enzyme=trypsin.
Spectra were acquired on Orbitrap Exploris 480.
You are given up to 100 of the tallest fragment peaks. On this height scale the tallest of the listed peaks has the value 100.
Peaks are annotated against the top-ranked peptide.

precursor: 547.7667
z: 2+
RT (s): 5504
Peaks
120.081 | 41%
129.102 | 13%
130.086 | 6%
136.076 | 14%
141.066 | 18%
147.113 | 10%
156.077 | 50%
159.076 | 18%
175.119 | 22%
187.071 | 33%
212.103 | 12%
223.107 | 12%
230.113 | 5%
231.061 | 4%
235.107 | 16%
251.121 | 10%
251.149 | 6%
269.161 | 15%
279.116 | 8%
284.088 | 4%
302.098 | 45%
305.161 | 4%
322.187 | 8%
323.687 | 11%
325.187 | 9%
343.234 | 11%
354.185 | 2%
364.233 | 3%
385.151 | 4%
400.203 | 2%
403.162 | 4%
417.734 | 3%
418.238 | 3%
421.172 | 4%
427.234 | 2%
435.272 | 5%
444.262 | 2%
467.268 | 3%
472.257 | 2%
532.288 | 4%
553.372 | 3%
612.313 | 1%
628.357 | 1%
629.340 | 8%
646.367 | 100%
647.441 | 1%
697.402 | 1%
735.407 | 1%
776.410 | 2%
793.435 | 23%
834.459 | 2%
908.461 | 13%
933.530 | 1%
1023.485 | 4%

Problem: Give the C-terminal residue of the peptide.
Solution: That is arginine (R).

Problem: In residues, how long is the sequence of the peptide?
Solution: Its length is 9 residues.

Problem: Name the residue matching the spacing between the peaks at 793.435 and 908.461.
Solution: The distance between the peaks is 115.026, which fits the residue mass of aspartate (D), 115.027.

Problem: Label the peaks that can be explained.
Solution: 646.367 (y(5)), 302.098 (b(3)), 120.081 (immonium F), 187.071 (b(2)), 793.435 (y(6)), 175.119 (y(1)), 159.076 (a(2)), 908.461 (y(7)), 212.103 (int. PN), 323.687 (y(5)^2), 325.187 (int. PNL), 629.340 (y(5)-NH3), 322.187 (y(2)), 435.272 (y(3)), 231.061 (int. DD), 305.161 (y(2)-NH3), 532.288 (y(4)-NH3), 284.088 (b(3)-H2O), 1023.485 (y(8)), 472.257 (int. FPNL), 776.410 (y(6)-NH3)

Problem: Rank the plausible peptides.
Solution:
1. ADDFPNLFR - almost certain, 99%